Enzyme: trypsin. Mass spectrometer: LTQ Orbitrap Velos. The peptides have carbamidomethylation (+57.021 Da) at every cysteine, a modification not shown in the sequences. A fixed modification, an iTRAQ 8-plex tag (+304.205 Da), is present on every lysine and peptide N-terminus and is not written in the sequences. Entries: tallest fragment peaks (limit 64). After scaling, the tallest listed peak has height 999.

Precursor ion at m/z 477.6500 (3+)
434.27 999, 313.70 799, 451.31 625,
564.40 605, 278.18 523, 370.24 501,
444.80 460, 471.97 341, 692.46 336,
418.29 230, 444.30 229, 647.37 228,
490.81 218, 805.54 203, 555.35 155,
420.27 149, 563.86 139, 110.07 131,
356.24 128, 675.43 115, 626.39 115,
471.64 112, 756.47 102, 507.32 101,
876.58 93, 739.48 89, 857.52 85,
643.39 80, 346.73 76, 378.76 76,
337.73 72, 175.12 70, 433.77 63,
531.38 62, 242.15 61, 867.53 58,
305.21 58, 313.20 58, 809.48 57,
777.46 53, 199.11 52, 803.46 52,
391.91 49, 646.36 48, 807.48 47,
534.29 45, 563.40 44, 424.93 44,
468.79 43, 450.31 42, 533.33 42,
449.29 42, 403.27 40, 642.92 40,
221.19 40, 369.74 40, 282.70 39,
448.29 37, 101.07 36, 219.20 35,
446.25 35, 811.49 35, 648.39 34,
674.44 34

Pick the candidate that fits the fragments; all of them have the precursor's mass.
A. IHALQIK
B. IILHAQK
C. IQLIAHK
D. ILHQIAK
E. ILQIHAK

Option A. Count the b and y ions that match: 19 for A, 5 for B, 4 for C, 5 for D and 5 for E.

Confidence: 0.99
Annotation: y1 451.31; y2 564.40; y2++ 282.70; y3 692.46; y3++ 346.73; y4 805.54; y4++ 403.27; y5 876.58; y6++ 507.32; b1 418.29; b2 555.35; b2++ 278.18; b3 626.39; b3++ 313.70; b4 739.48; b4++ 370.24; b5 867.53; b5++ 434.27; b6++ 490.81; y3-H2O 674.44; y3-NH3 675.43; parent-H2O+++ 471.64; parent-NH3+++ 471.97; int LQ 242.15; imm Q 101.07; imm H 110.07; tag ion 305.21